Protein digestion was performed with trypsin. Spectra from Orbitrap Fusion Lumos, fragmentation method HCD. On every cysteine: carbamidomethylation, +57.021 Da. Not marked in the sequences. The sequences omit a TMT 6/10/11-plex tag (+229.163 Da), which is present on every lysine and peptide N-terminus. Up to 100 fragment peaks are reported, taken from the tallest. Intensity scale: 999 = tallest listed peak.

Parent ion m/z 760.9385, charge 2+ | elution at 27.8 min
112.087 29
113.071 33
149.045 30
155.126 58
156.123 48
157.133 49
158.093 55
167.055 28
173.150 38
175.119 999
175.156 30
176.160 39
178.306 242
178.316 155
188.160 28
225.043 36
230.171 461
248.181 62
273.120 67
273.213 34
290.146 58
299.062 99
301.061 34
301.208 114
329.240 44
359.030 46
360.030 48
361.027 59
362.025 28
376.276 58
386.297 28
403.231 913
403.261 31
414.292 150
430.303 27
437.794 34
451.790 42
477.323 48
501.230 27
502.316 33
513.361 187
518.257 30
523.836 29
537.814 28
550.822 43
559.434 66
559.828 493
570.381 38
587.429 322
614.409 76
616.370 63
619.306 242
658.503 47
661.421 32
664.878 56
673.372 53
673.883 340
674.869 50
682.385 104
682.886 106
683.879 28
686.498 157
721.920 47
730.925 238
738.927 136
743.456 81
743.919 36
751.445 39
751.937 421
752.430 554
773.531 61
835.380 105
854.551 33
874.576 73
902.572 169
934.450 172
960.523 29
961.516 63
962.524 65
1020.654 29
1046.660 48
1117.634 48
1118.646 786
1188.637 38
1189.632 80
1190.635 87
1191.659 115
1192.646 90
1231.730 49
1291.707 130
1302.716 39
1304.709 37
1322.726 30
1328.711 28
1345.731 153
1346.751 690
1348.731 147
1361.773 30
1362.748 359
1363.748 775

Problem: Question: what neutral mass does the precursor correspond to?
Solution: 1519.862 Da, found by subtracting 1.00728 from the m/z and multiplying the difference by 2.

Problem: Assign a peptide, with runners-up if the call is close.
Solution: KVSETDIDR, 0.99

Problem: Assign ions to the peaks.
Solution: 175.119 y1 | 290.146 y2 | 403.231 y3 | 518.257 y4 | 619.306 y5 | 835.380 y7 | 934.450 y8 | 587.429 b1 | 686.498 b2 | 773.531 b3 | 902.572 b4 | 451.790 b4(2+) | 502.316 b5(2+) | 1118.646 b6 | 559.828 b6(2+) | 1231.730 b7 | 616.370 b7(2+) | 1346.751 b8 | 673.883 b8(2+) | 158.093 y1-NH3 | 273.120 y2-NH3 | 501.230 y4-NH3 | 550.822 b6-H2O(2+) | 664.878 b8-H2O(2+) | 559.434 a1 | 658.503 a2 | 874.576 a4 | 751.937 precursor-H2O(2+) | 752.430 precursor-NH3(2+) | 112.087 imm. R-NH3 | 230.171 cleaved tag